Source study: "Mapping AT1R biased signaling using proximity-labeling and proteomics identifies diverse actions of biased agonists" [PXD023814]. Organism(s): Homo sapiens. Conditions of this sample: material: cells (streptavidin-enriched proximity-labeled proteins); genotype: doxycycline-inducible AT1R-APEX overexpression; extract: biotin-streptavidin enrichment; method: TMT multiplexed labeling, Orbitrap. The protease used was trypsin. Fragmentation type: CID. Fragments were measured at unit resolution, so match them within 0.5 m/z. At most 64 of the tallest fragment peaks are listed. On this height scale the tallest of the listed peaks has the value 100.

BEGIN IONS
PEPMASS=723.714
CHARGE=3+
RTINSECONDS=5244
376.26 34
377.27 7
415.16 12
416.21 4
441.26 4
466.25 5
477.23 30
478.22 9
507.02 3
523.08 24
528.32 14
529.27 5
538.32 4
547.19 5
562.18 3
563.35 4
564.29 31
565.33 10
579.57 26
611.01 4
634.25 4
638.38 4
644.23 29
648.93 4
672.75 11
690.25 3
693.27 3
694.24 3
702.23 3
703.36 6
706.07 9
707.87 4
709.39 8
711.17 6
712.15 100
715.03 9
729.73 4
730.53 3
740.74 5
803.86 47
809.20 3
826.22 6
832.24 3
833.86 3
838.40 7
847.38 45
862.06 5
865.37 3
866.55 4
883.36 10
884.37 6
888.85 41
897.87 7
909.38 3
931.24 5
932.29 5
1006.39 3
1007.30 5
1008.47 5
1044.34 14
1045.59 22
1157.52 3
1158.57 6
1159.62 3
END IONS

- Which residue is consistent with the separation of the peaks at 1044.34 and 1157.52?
  Gap: 113.18 | Match: leucine or isoleucine (L/I) | Residue mass: 113.08

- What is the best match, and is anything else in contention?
  (tmt)-WMSPEAILEGDFSTK(tmt)
Confidence: confident, 99%
Competing matches: n/a

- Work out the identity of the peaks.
  376.26: y1
477.23: y2
564.29: y3
883.36: y6
563.35: y8++
547.19: b2
634.25: b3
1044.34: b7
523.08: b7++
1157.52: b8
579.57: b8++
644.23: b9++
672.75: b10++
803.86: b12++
847.38: b13++
865.37: y6-H2O
888.85: b14-H2O++
377.27: y1 iso1
478.22: y2 iso1
565.33: y3 iso1
884.37: y6 iso1

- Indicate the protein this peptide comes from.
  Inactive tyrosine-protein kinase 7 (PTK7, Q13308), residues 972 to 986.

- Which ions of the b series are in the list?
  b2, b3, b7, b8, b9, b10, b12 and b13.

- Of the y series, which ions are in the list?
  y1, y2, y3, y6 and y8.

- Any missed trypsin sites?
  Count: 0.